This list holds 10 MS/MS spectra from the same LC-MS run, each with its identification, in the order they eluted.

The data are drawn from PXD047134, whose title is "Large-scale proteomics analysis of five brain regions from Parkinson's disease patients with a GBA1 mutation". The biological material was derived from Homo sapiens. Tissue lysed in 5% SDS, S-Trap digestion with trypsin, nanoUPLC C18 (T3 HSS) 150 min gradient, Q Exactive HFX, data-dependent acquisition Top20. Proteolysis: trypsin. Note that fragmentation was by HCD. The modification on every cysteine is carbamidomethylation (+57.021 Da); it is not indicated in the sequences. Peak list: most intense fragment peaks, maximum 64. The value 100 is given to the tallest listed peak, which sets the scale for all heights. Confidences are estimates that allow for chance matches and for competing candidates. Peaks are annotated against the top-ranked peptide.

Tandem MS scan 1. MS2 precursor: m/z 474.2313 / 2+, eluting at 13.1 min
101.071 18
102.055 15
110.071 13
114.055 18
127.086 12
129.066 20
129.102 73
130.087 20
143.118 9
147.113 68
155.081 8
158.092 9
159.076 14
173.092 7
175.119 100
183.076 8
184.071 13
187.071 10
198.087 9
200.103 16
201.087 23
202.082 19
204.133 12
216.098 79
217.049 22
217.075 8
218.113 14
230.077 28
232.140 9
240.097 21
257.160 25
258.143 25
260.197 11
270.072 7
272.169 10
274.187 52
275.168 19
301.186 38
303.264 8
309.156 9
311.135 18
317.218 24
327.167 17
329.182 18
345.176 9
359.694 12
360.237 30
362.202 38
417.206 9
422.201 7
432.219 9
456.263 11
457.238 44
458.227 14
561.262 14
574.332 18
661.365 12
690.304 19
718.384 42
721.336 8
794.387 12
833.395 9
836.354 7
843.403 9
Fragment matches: y1+ at 175.119, y5+ at 574.332, y6+ at 661.365, y7+ at 718.384, y7++ at 359.694, y8+ at 833.395, y8++ at 417.206, b2+ at 230.077, y1-NH3+ at 158.092, y4-NH3+ at 458.227, b3-NH3+ at 270.072, a2+ at 202.082
Candidate: NDGSVGDKR
Chance of being right: 95%
Monoisotopic mass: 946.4468 Da | Backbone bonds with an ion: 5 of 8 | Protein's organism: Homo sapiens | Order taken from the database: V5-K8

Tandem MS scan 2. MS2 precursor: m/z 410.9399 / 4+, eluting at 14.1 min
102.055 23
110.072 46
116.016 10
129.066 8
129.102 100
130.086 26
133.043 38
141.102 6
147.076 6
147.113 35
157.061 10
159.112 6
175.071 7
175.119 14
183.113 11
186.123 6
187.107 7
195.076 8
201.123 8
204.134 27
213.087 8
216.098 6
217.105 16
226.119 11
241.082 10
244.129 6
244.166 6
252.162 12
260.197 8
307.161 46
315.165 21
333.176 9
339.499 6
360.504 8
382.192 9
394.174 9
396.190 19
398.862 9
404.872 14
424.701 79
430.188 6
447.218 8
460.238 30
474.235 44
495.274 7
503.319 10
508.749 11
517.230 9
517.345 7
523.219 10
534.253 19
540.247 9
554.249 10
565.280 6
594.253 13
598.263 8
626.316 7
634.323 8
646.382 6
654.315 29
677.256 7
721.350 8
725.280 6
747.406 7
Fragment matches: y1+ at 147.113, y2+ at 204.134, y3+ at 333.176, y4+ at 447.218, y5+ at 534.253, b5+ at 654.315, b6++ at 396.190, b7++ at 424.701, b8++ at 474.235, b9++ at 554.249, y1-H2O+ at 129.102, y1-NH3+ at 130.086, y2-H2O+ at 186.123, y2-NH3+ at 187.107, y3-H2O+ at 315.165, y4-NH3+ at 430.188, y5-NH3+ at 517.230, y6-NH3+ at 677.256, a5+ at 626.316, E immonium at 102.055, H immonium at 110.072, C(cam) immonium at 133.043
Candidate: RICSHHGVCSNEGK
Chance of being right: 99%
Monoisotopic mass: 1639.7307 Da | Backbone bonds with an ion: 9 of 13 | Protein's organism: Homo sapiens | Order taken from the database: R1-H5

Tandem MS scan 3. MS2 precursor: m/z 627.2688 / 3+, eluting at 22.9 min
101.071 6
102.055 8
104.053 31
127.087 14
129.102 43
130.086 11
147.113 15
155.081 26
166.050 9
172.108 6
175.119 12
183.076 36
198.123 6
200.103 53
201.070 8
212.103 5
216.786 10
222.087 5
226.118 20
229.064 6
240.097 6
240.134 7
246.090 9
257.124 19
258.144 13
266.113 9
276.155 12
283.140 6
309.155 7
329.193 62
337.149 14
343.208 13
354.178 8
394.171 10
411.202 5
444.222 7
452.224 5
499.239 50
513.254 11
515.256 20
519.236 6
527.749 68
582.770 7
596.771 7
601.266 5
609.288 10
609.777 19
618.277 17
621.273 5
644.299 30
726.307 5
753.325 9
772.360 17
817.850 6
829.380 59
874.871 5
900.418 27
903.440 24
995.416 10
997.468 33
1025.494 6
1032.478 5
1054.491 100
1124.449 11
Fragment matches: y1+ at 147.113, y2+ at 276.155, y5+ at 621.273, y8+ at 903.440, y8++ at 452.224, y9+ at 1032.478, y13++ at 753.325, y14++ at 817.850, y15++ at 874.871, b2+ at 246.090, y1-H2O+ at 129.102, y1-NH3+ at 130.086, y2-H2O+ at 258.144, b2-NH3+ at 229.064, Q immonium at 101.071, E immonium at 102.055, M immonium at 104.053
Candidate: MNEDTQEEPGKSEEEK
Chance of being right: 90%
Monoisotopic mass: 1878.7789 Da | Backbone bonds with an ion: 8 of 15 | Protein's organism: Homo sapiens | Order taken from the database: D4-E7, P9-K11, S12-E14

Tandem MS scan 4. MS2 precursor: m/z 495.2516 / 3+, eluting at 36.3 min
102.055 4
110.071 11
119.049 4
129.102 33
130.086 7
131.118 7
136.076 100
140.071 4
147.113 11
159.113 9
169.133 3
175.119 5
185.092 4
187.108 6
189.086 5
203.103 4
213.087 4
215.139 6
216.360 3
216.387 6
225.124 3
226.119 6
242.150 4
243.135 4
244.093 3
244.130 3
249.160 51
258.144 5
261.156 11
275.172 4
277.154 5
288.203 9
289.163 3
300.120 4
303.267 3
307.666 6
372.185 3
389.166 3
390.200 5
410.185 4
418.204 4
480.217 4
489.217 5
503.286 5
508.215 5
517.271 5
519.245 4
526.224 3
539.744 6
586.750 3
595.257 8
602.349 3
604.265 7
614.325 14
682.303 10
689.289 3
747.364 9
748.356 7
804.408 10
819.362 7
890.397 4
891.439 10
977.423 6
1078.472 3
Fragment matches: y1+ at 175.119, y2+ at 289.163, y3+ at 418.204, y4+ at 517.271, y5+ at 614.325, y5++ at 307.666, b6-H2O+ at 682.303, a2+ at 189.086, E immonium at 102.055
Candidate: SEEKPEVAPVENR
Chance of being right: 90%
Monoisotopic mass: 1482.7314 Da | Backbone bonds with an ion: 5 of 12 | Protein's organism: Homo sapiens | Order taken from the database: S1-A8
Likely interfering peptide: YIKTSAHYEENK [z=3] - y1+ at 147.113, y2+ at 261.156, b2+ at 277.154, y3+ at 390.200, y6+ at 819.362, y7+ at 890.397, y9+ at 1078.472

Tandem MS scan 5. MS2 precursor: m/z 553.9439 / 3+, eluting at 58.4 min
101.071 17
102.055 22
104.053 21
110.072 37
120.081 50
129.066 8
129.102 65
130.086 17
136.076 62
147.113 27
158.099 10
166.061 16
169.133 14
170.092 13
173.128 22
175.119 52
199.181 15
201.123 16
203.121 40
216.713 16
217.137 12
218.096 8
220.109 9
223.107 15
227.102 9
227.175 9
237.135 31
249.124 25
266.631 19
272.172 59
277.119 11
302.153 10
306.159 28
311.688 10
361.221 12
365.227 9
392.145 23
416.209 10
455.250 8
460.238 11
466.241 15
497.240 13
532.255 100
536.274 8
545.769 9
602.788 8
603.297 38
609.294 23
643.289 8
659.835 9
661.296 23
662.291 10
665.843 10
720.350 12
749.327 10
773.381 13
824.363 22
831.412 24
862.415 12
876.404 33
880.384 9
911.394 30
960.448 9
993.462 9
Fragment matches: y1+ at 175.119, y2+ at 306.159, y4+ at 532.255, y4++ at 266.631, y5+ at 661.296, y6+ at 824.363, y7+ at 911.394, b2+ at 237.135, b3+ at 365.227, y5-H2O+ at 643.289, E immonium at 102.055, M immonium at 104.053, H immonium at 110.072, Y immonium at 136.076
Candidate: VHKPSSLSYEPEMR
Chance of being right: 99%
Monoisotopic mass: 1658.8086 Da | Backbone bonds with an ion: 8 of 13 | Protein's organism: Homo sapiens | Order taken from the database: V1-H2, P4-L7, P11-E12

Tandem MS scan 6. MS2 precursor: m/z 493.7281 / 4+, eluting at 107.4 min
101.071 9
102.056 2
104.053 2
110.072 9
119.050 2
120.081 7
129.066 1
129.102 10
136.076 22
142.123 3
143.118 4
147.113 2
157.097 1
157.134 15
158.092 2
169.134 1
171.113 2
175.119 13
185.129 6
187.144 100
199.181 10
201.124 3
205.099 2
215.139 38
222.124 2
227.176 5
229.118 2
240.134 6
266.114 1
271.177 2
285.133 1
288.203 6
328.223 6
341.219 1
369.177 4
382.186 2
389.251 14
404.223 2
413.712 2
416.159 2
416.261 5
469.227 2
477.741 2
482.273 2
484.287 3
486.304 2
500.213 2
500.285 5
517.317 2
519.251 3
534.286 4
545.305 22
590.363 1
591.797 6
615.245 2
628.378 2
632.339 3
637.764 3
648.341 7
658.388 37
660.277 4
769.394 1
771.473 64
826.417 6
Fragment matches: y1+ at 175.119, y2+ at 288.203, y3+ at 389.251, y4+ at 517.317, y1-NH3+ at 158.092, y2-NH3+ at 271.177, y4-NH3+ at 500.285, b2-H2O+ at 240.134, b3-H2O+ at 369.177, b4-H2O+ at 500.213, b5-H2O+ at 615.245, b10-H2O++ at 637.764, a1+ at 102.056, int PFH at 382.186, int HYD at 416.159, int PFHYD at 660.277, Q immonium at 101.071, M immonium at 104.053, H immonium at 110.072, F immonium at 120.081, Y immonium at 136.076
Candidate: EKEMDPFHYDYQTLR
Chance of being right: 90%
Monoisotopic mass: 1970.8833 Da | Backbone bonds with an ion: 4 of 14 | Protein's organism: Homo sapiens | Order taken from the database: E1-Y11
Likely interfering peptide: TIILEQLR [z=2] - b2+ at 215.139, b3+ at 328.223, y3+ at 416.261, y4+ at 545.305, y5+ at 658.388, y6+ at 771.473

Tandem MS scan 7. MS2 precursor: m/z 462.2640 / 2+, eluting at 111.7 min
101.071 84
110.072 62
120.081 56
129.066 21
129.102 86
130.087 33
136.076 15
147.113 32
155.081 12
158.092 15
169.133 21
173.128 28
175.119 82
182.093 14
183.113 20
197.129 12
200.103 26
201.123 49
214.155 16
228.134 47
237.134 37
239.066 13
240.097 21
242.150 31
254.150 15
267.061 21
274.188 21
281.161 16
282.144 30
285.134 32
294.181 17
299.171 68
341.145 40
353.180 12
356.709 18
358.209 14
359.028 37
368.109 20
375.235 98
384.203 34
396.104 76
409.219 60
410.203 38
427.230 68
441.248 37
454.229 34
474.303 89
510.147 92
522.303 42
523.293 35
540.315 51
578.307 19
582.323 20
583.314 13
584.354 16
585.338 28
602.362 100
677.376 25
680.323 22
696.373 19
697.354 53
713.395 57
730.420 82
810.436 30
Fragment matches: y1+ at 147.113, y6+ at 582.323, y7+ at 697.354, y8+ at 810.436, b6+ at 583.314, y1-H2O+ at 129.102, y1-NH3+ at 130.087, y7-NH3+ at 680.323
Candidate: LLDSPGPPK
Chance of being right: 90%
Monoisotopic mass: 922.5124 Da | Backbone bonds with an ion: 5 of 8 | Protein's organism: Homo sapiens | Order taken from the database: S4-G6
Likely interfering peptide: QAVQILQQVTVR [z=3] - y1+ at 175.119, b2+ at 200.103, y2+ at 274.188, b3+ at 299.171, y3+ at 375.235, b4+ at 427.230, y4+ at 474.303, b5+ at 540.315, y5+ at 602.362, y6+ at 730.420

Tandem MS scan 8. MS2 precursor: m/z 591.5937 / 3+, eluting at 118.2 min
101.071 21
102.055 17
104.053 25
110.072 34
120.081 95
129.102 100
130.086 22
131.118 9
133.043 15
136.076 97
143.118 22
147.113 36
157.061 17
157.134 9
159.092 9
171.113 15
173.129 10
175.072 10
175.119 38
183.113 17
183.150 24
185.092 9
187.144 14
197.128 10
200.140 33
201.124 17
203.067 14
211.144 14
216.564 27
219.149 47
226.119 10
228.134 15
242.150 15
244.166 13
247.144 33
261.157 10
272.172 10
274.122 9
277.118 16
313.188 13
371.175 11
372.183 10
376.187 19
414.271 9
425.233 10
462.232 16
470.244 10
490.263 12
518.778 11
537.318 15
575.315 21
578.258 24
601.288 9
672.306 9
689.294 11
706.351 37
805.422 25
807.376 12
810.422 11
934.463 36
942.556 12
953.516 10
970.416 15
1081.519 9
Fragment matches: y1+ at 147.113, y2+ at 261.157, y5+ at 578.258, y7+ at 807.376, y8+ at 970.416, b2+ at 203.067, b6+ at 672.306, y1-H2O+ at 129.102, y1-NH3+ at 130.086, y3-H2O+ at 372.183, y6-NH3+ at 689.294, a2+ at 175.072, int PLC at 371.175, int PLCV at 470.244, int PLCVM at 601.288, Q immonium at 101.071, E immonium at 102.055, M immonium at 104.053, C(cam) immonium at 133.043, Y immonium at 136.076
Candidate: SDPLCVMYTQGMENK
Chance of being right: 99%
Monoisotopic mass: 1771.7579 Da | Backbone bonds with an ion: 7 of 14 | Protein's organism: Homo sapiens | Order taken from the database: S1-D2, P3-V6, T9-Q10, G11-E13
Likely interfering peptide: VFEVMLATDR [z=2] - y1+ at 175.119, b2+ at 247.144, b3+ at 376.187, y4+ at 462.232, y5+ at 575.315, y7+ at 805.422, y8+ at 934.463

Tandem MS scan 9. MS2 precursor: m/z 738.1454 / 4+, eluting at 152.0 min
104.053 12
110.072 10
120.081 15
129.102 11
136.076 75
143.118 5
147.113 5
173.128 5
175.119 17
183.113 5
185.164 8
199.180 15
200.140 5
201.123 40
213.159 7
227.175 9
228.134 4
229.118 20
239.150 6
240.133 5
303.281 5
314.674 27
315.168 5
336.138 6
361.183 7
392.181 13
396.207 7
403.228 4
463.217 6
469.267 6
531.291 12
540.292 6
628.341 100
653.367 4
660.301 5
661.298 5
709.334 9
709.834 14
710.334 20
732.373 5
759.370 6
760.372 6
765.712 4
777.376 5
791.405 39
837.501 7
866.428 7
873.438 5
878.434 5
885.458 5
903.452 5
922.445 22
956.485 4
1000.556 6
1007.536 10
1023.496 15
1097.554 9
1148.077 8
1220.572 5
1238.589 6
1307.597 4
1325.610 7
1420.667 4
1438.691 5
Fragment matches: y1+ at 147.113, y3+ at 403.228, y4+ at 540.292, y5+ at 653.367, y7+ at 837.501, y8+ at 1000.556, y1-H2O+ at 129.102, b2-H2O+ at 239.150, b2-NH3+ at 240.133, b2-H2O++ at 120.081, b16-NH3++ at 885.458, H immonium at 110.072, Y immonium at 136.076
Candidate: QKHPDKDLEQLVGIANYYALLHQQK
Chance of being right: 90%
Monoisotopic mass: 2948.5508 Da | Backbone bonds with an ion: 6 of 24 | Protein's organism: Homo sapiens | Order taken from the database: Q1-Y17, A19-L20
Likely interfering peptide: DLYANTVLSGGTTMYPGIADR [z=3] - y1+ at 175.119, b2+ at 229.118, y3+ at 361.183, b3+ at 392.181, b4+ at 463.217, y5+ at 531.291, y6+ at 628.341, b7+ at 777.376, y7+ at 791.405, y8+ at 922.445, y9+ at 1023.496, y12+ at 1238.589, y13+ at 1325.610, y14+ at 1438.691

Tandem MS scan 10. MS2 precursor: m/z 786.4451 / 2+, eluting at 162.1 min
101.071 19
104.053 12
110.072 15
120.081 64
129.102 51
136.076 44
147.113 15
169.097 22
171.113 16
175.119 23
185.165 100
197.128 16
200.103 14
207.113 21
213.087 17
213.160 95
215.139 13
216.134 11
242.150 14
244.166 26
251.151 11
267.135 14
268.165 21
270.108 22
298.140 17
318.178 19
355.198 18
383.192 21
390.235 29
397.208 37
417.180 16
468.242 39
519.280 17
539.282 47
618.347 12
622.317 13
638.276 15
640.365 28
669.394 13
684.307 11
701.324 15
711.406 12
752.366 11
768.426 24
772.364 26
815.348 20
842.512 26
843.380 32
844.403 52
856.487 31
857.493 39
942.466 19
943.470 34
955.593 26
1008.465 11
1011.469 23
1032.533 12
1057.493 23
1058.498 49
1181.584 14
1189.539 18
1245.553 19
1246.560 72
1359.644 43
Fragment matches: y1+ at 147.113, y3+ at 318.178, y8+ at 842.512, y9+ at 955.593, y13++ at 669.394, y1-H2O+ at 129.102, a2+ at 207.113, Q immonium at 101.071, Y immonium at 136.076
Candidate: YAPDGILGLQLINGK
Chance of being right: 90%
Monoisotopic mass: 1570.8719 Da | Backbone bonds with an ion: 5 of 14 | Protein's organism: Homo sapiens | Order taken from the database: Y1-A2, P3-I6, G8-I12, N13-G14
Likely interfering peptide: LNDGHFMPVLGFGTYAPAEVPK [z=3] - y2+ at 244.166, y6+ at 640.365, b6+ at 684.307, y7+ at 711.406, b7+ at 815.348, b9+ at 1011.469, y10+ at 1032.533, b11+ at 1181.584